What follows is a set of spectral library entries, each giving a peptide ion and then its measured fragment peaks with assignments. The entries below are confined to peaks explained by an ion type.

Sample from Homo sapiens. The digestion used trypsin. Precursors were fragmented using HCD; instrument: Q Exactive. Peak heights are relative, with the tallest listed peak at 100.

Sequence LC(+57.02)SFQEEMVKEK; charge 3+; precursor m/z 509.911
120.081	94	immonium F
129.102	100	y1-H2O
130.086	23	y1-NH3
133.043	13	immonium C(cam)
147.113	43	y1
246.127	22	a2
258.145	12	y2-H2O
274.122	32	b2
276.157	13	y2
404.250	27	y3
503.322	20	y4
584.288	21	y9 2+
619.290	17	y10-NH3 2+
627.805	79	y10 2+
634.358	38	y5
699.305	17	y11-NH3 2+
707.819	70	y11 2+
763.400	30	y6
892.443	46	y7
1003.473	20	y8-NH3
1020.502	26	y8
Assignment confidence: almost certain

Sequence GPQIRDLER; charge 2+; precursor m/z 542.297
84.045	12	immonium E-H2O
86.097	87	immonium L/I
101.071	25	immonium Q
112.087	14	immonium R-NH3
127.087	17	a2
155.082	11	b2
175.119	100	y1
226.118	7	internal PQ
283.140	10	b3
417.245	56	y3
532.272	14	y4
533.294	38	prec-H2O 2+
533.786	85	prec-NH3 2+
552.322	6	b5
667.352	49	b6
671.350	16	y5-NH3
784.432	16	y6-NH3
881.484	7	a8
909.477	64	b8
912.487	10	y7-NH3
Assignment confidence: almost certain

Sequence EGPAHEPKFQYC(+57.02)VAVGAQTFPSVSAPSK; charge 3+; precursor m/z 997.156
331.197	28	y3
402.234	8	y4
489.267	16	y5
492.219	9	b5
603.251	7	b6-H2O
621.262	22	b6
675.363	4	y7
713.811	5	b12-H2O 2+
722.818	9	b12 2+
763.347	8	b13-H2O 2+
798.866	14	b14-H2O 2+
807.870	44	b14 2+
848.400	9	b15-H2O 2+
857.406	35	b15 2+
885.915	14	b16 2+
919.488	32	y9
921.435	15	b17 2+
985.467	14	b18 2+
991.485	13	prec-NH3 3+
993.478	4	b9
1020.536	40	y10
1026.982	7	b19-H2O 2+
1093.547	4	a10
1100.521	7	b20-H2O 2+
1109.523	8	b20 2+
1121.542	6	b10
1130.584	4	y11-H2O
1131.571	12	y11-NH3
1148.595	26	y11
1219.625	28	y12
1259.635	8	y13-NH3
1276.654	100	y13
1284.604	5	b11
1375.724	28	y14
1446.758	24	y15
1543.689	6	b13
1545.826	5	y16
1614.740	7	b14
1713.814	5	b15
Assignment confidence: almost certain